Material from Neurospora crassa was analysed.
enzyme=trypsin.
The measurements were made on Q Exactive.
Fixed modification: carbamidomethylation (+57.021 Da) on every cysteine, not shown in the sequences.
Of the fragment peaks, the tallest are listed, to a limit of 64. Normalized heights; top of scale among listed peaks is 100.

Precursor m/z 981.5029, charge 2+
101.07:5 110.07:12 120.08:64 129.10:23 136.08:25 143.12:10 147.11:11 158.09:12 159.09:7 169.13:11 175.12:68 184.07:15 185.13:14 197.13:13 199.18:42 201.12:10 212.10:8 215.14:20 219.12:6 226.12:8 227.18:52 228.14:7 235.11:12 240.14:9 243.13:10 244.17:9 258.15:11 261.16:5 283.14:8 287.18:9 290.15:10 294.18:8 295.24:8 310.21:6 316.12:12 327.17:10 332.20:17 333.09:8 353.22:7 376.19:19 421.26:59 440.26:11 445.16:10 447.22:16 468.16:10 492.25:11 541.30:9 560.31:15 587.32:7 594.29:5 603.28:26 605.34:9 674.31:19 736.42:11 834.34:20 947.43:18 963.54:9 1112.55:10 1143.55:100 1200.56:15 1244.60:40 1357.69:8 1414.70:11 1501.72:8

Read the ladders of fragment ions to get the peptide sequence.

The precursor, m/z 981.5029 with charge state 2+, has neutral mass 1960.991 Da.

Starting from water plus a proton (19.018), the y series reads from the C-terminus:
y1 175.12: +156.10 = R
y2 290.15: +115.03 = D
y(n) 603.28: +313.13 = a gap that this step does not resolve
y(n) 674.31: +71.03 = A
y(n) 834.34: +160.03 = C(+57.02)
y(n) 947.43: +113.09 = L/I
y(n) 1143.55: +196.12 = a gap consistent with P + V
y(n) 1244.60: +101.05 = T
y(n) 1357.69: +113.09 = L/I
y(n) 1414.70: +57.01 = G
y(n) 1501.72: +87.02 = S
MH+ exceeds the last y ion by 460.28, corresponding to a gap that this step does not resolve

b fragments, read from the N-terminus, starting with one proton (1.007):
b2 227.18: +226.17 = a mass that would fit L/I + L/I
b(n) 605.34: +378.16 = a gap that this step does not resolve

Given the precursor mass, the b ion at 227.18 and the y ion at 1501.72 break bonds that are 234.11 apart: a gap consistent with A + Y, or F + S, or H + P

Together the steps give <gap 226.17><gap 234.11>SGLT<gap 196.12>LCA<gap 313.13>DR, with each open stretch written as its mass. Each L may be isoleucine.

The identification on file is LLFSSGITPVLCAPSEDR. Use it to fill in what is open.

226.17: LL, 226.168 by calculation
234.11: FS, 234.100 by calculation
196.12: PV, 196.121 by calculation
313.13: PSE, 313.127 by calculation
Its calculated mass is 1960.993 Da, and the precursor gives 1960.991.

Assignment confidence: very strong
Explained peaks:
- 175.12: y1
- 290.15: y2
- 603.28: y5
- 674.31: y6
- 834.34: y7
- 947.43: y8
- 1143.55: y10
- 1244.60: y11
- 1357.69: y12
- 1414.70: y13
- 1501.72: y14
- 227.18: b2
- 605.34: b6
- 158.09: y1-NH3
- 587.32: b6-H2O
- 199.18: a2
- 169.13: int(PV-CO)
- 197.13: int(PV)
- 215.14: int(IT)
- 235.11: int(FS)
- 240.14: int(SGI-H2O)
- 258.15: int(SGI)
- 261.16: int(LF)
- 310.21: int(PVL)
- 120.08: immonium F